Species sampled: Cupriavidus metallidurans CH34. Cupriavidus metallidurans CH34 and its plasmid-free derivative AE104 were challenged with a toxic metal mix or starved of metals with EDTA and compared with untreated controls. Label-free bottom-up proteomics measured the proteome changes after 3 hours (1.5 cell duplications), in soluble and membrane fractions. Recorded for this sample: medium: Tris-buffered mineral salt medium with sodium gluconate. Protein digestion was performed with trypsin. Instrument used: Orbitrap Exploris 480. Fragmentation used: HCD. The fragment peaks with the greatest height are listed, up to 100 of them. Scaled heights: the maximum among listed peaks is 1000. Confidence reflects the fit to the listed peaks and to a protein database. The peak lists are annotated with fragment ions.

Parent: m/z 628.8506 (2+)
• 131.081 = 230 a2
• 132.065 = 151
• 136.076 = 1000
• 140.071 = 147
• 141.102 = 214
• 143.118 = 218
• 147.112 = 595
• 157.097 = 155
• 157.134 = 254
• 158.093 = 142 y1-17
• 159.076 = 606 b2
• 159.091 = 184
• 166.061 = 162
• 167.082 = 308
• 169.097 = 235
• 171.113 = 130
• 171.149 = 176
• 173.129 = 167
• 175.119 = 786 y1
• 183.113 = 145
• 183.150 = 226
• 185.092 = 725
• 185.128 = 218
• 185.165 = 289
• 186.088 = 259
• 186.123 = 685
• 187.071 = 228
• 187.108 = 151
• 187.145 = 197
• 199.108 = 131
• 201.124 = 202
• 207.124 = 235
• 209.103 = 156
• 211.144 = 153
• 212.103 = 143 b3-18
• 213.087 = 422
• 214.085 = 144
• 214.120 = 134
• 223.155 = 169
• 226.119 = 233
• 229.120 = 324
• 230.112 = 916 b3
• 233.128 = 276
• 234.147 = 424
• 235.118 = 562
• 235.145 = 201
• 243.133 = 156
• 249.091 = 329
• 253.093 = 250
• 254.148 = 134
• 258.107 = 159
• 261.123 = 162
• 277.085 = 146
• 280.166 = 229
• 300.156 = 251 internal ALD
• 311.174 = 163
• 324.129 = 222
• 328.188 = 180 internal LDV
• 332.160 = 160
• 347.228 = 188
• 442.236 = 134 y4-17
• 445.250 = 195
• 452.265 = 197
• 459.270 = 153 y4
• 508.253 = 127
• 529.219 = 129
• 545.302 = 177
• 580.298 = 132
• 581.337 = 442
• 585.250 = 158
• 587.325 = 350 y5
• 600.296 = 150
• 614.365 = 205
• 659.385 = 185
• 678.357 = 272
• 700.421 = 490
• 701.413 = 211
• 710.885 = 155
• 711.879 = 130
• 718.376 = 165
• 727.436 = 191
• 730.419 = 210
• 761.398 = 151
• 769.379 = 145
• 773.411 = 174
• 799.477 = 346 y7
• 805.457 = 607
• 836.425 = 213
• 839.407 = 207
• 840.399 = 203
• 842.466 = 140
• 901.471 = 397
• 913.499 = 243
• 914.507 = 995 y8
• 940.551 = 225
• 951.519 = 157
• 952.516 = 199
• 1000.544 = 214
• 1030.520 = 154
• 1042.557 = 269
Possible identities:
  SAALDVIQANVR (0.99)
Molecular formula: C53H93N17O18
Calculated mass: 1255.6884 Da
Cleavages seen: 7 of 11
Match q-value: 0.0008
From protein: 3-oxoacyl-(Acyl-carrier-protein) reductase (3-ketoacyl-acyl carrier protein reductase) (Rmet_5290, Q1LCH7)
Precursor neutral mass: 1255.687 Da